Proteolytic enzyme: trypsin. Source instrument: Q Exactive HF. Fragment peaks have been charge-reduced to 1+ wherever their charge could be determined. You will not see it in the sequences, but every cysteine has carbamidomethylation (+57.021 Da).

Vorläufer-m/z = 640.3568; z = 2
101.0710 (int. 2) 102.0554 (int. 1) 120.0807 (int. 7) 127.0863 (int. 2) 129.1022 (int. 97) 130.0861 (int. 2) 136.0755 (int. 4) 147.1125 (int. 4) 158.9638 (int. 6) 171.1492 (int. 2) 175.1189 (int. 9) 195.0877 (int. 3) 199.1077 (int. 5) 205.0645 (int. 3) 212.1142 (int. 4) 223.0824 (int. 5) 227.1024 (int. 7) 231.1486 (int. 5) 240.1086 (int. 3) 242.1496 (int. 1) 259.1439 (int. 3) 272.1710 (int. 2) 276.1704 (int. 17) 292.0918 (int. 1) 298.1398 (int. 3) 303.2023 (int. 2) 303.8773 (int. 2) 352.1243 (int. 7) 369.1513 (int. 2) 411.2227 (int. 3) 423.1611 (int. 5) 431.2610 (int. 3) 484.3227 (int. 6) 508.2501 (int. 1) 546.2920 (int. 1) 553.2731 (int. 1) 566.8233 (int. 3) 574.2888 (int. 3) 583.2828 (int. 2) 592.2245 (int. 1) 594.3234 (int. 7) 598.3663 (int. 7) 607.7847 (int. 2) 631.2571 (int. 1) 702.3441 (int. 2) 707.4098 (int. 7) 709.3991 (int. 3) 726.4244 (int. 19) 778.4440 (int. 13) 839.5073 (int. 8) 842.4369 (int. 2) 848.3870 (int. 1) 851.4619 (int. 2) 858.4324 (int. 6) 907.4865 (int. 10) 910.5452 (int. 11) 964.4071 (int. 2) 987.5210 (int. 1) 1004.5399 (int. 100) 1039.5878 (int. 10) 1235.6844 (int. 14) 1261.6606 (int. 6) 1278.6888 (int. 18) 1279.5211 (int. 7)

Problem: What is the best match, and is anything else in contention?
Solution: FKPEALYQGVK
ID confidence: 0.99

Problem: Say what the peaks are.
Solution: Imm-Q (101.0710), Imm-E (102.0554), Imm-F (120.0807), y1-H2O (129.1022), y1-NH3 (130.0861), Imm-Y (136.0755), y1 (147.1125), b2-NH3 (259.1439), b2 (276.1704), int PEA (298.1398), y3 (303.2023), int PEAL (411.2227), y4 (431.2610), y10++ (566.8233), int PEALY (574.2888), y5 (594.3234), int PEALYQ (702.3441), y6 (707.4098), y7 (778.4440), y8 (907.4865), y9-NH3 (987.5210), y9 (1004.5399)

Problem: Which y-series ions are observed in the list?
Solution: y1, y3, y4, y5, y6, y7, y8, y9 and y10.